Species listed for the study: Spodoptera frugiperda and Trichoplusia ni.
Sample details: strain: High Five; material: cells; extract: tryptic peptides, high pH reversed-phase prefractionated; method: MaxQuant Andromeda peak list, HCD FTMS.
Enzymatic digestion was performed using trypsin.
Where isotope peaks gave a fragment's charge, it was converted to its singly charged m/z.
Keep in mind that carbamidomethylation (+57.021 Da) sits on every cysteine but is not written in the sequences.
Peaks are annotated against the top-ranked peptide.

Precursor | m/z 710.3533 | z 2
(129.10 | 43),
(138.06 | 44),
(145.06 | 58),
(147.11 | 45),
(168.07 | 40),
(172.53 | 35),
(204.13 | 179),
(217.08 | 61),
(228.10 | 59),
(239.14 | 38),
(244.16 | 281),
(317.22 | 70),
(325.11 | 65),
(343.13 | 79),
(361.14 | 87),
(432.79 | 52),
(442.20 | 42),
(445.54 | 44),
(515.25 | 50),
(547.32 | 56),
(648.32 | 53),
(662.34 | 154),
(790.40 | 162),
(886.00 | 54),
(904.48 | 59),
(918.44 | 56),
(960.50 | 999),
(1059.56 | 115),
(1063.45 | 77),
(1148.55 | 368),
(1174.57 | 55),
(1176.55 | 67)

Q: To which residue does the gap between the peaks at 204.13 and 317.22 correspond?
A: The gap equals 113.09 and corresponds to leucine or isoleucine (L/I), which has a residue mass of 113.08.

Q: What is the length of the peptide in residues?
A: Length: 14 residues.

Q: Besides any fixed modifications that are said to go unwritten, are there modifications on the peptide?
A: No, there is none to report.

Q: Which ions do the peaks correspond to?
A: 147.11 [y1]; 204.13 [y2]; 317.22 [y3]; 547.32 [y5]; 662.34 [y6]; 790.40 [y7]; 960.50 [y9]; 1059.56 [y10]; 1174.57 [y11]; 145.06 [b2]; 361.14 [b4]; 129.10 [y1-18]; 228.10 [b3-18]; 343.13 [b4-18]; 442.20 [b5-18]; 217.08 [int. TD]

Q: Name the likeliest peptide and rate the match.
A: GSTDVGLQDTEIGK
Conf.: 99%

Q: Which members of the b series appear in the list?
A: b2 and b4.

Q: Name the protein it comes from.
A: Neurogenic locus Notch protein (LOC113494028, A0A7E5VI76, Trichoplusia ni), residues 1642 to 1655.

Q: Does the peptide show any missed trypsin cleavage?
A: No site was missed.